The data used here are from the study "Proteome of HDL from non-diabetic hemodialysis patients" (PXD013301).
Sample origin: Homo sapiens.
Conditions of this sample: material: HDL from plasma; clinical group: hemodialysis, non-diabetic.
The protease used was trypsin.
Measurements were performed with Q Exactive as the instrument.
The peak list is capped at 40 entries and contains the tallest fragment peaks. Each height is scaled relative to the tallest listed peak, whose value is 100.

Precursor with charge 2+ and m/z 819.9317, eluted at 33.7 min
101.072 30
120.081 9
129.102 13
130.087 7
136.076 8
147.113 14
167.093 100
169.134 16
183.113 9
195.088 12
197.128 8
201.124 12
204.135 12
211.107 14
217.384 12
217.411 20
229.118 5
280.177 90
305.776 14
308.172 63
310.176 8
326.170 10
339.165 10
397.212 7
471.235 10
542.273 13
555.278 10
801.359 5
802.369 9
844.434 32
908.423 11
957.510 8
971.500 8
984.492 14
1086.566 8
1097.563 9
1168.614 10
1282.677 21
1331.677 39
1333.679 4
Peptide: H(+57.02)IYAISSAALSASYK [low, 45%] / (+57.02)-HIYAISSAALSASYK [low, 45%]
Same sequence; the site is what is uncertain.
Taxon: Homo sapiens; Measured neutral mass: 1637.849 Da
Peak assignments (first sequence): 147.113 -> y1 | 310.176 -> y2 | 397.212 -> y3 | 555.278 -> y5 | 984.492 -> y10 | 1097.563 -> y11 | 1168.614 -> y12 | 1331.677 -> y13 | 308.172 -> b2 | 471.235 -> b3 | 542.273 -> b4 | 971.500 -> b9 | 129.102 -> y1-H2O | 130.087 -> y1-NH3 | 167.093 -> a1 | 280.177 -> a2 | 183.113 -> internal-IS-H2O | 201.124 -> internal-IS | 136.076 -> imm(Y)